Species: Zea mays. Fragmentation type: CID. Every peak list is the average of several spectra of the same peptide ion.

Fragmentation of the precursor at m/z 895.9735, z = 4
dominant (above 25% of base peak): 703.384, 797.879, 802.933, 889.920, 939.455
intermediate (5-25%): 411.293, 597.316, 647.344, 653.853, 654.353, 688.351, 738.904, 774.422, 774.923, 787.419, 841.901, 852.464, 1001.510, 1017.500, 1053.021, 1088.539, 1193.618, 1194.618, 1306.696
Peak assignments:
688.351,y6
787.419,y7
1001.510,y9
797.879,y14^2
889.920,y16^2
939.455,y17^2
1017.500,y19^2
1053.021,y20^2
1088.539,y21^2
1194.618,y23^2
411.293,b4
1193.618,b12
597.316,b12^2
1306.696,b13
653.853,b13^2
703.384,b14^2
738.904,b15^2
774.422,b16^2
802.933,b17^2
852.464,b18^2
654.353,b13^2 iso1
774.923,b16^2 iso1
Best hit: AILLADMAHISGLVAAGVVPSPFDYADVVTTTTHK
Posterior probability: 90%
Calculated monoisotopic mass: 3579.8647 Da
Share of listed intensity explained: 96%